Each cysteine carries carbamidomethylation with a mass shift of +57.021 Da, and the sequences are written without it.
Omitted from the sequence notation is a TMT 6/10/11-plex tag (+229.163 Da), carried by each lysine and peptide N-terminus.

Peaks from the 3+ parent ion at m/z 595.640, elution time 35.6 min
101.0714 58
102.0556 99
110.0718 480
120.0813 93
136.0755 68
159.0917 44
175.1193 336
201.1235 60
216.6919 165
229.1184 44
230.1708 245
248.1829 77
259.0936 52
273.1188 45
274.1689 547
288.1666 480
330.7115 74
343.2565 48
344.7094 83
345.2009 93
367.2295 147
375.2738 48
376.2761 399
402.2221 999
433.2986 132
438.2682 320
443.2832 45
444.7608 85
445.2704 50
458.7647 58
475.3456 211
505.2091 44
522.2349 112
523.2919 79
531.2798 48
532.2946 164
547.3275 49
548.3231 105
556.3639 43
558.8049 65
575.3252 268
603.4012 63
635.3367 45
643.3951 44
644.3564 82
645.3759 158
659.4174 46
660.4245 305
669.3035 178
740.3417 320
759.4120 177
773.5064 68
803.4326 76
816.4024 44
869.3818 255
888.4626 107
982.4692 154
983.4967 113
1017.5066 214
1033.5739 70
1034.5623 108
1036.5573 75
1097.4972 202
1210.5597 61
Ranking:
#1 HAHLDIEAFTMDR: very strong
Modifications: only the fixed ones; Molecular formula: C75[13C]4H122N21[15N]O23S; Calculated mass: 1783.8878 Da; Matched intensity: 54%; Bonds covered: 10 of 12; Protein's organism: Rattus norvegicus; Specificity: one end was not made by the enzyme; Stretches of unproven order: T10-D12
Fragment matches: y1 175.1193; y4 522.2349; y5 669.3035; y6 740.3417; y7 869.3818; y8 982.4692; y9 1097.4972; b1 367.2295; b2 438.2682; b3 575.3252; b3++ 288.1666; b4++ 344.7094; b5 803.4326; b5++ 402.2221; b6++ 458.7647; b8++ 558.8049; y2-NH3 273.1188; y4-NH3 505.2091; a3 547.3275; internal LD-CO 201.1235; internal LD 229.1184; Imm-E 102.0556; Imm-H 110.0718; Imm-F 120.0813; cleaved tag 230.1708

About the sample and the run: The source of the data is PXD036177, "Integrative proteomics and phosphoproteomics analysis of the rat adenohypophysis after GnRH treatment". Sampled organism(s): Rattus norvegicus. Conditions of this sample: material: adenohypophysis; multiplexed conditions: negative control and GnRH (gonadorelin) treated. Digestion enzyme: trypsin. The mass spectrometer used was Q Exactive HF, with HCD as the fragmentation method.